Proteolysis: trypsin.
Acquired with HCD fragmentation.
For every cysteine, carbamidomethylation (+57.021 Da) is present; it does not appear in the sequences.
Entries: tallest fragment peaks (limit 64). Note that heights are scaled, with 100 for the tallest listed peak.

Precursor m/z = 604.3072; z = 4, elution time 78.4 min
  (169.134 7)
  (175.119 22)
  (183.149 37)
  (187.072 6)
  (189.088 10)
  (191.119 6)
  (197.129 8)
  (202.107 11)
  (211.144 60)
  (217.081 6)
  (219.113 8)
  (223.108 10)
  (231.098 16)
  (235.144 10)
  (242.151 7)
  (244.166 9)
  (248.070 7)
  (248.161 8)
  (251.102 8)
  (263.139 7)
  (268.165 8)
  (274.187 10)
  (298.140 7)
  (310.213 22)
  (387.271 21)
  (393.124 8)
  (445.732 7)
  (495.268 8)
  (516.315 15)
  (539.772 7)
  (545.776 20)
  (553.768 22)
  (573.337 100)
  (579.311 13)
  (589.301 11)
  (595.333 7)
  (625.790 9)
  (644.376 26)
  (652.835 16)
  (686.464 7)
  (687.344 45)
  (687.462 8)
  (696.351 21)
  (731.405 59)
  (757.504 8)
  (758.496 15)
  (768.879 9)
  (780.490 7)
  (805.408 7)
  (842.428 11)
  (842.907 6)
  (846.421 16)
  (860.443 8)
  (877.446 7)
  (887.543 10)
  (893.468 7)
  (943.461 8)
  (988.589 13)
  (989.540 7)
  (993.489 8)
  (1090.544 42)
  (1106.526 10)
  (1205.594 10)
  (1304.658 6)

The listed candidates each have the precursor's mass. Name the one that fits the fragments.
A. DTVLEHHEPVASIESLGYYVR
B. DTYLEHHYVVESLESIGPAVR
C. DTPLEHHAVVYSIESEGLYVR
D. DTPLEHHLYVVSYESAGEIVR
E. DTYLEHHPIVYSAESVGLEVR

Option D: DTPLEHHLYVVSYESAGEIVR.

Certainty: high, 99%
Fragment ions:
* 175.12 = y1
* 183.15 = internal PL-CO
* 187.07 = internal GE
* 189.09 = a2
* 211.14 = internal PL
* 217.08 = b2
* 223.11 = internal SY-CO
* 235.14 = internal YV-CO
* 251.10 = internal SY
* 263.14 = internal YV
* 274.19 = y2
* 387.27 = y3
* 516.32 = y4
* 553.77 = b9^2
* 573.34 = y5
* 644.38 = y6
* 652.84 = b11^2
* 687.34 = b12-H2O^2
* 696.35 = b12^2
* 731.41 = y7
* 768.88 = b13-H2O^2
* 805.41 = precursor^3
* 842.43 = y8-H2O
* 860.44 = y8
* 943.46 = b8
* 1106.53 = b9
* 1205.59 = b10
* 1304.66 = b11